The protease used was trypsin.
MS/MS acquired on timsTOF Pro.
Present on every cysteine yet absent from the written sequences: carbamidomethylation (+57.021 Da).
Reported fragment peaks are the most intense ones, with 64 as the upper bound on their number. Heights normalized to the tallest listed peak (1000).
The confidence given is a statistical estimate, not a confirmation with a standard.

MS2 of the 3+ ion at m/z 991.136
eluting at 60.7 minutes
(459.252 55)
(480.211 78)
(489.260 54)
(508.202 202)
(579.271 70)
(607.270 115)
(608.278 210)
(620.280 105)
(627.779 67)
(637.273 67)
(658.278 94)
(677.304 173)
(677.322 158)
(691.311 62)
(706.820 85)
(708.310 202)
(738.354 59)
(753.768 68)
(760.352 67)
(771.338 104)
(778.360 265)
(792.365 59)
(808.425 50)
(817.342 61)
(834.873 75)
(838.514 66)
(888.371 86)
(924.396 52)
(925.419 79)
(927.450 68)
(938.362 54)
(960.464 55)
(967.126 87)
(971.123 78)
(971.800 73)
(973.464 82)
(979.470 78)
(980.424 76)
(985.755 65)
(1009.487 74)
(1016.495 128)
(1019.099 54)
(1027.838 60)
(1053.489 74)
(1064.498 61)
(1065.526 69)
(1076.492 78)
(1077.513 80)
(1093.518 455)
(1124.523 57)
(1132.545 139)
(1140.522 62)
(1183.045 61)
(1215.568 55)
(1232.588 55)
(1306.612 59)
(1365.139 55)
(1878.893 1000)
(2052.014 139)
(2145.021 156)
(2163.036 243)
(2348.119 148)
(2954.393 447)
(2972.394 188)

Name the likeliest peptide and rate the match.
#1 AADSYVTTNGLPIQQTGNSQFTGDDTAAK, probability 0.99

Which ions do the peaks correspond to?
508.20: b5 | 579.27: a6 | 607.27: b6 | 620.28: y6 | 627.78: y12^2 | 677.30: y7 | 706.82: y14^2 | 708.31: b7 | 760.35: y8-H2O | 778.36: y8 | 834.87: y16^2 | 925.42: y9 | 980.42: b10 | 1016.50: y20-NH3^2 | 1053.49: y10 | 1076.49: b11-NH3 | 1093.52: b11 | 1132.55: y22^2 | 1140.52: y11 | 1183.05: y23^2 | 1232.59: y24^2 | 1878.89: y18 | 2145.02: y21-H2O | 2163.04: y21 | 2348.12: y23-NH3

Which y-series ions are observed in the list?
y6, y7, y8, y9, y10, y11, y12, y14, y16, y18, y21, y22, y23 and y24.

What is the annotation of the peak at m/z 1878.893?
The signal at m/z 1878.893 corresponds to y18, namely the last 18 residues (PIQQTGNSQFTGDDTAAK), charge 1+.

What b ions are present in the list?
b5, b6, b7, b10 and b11.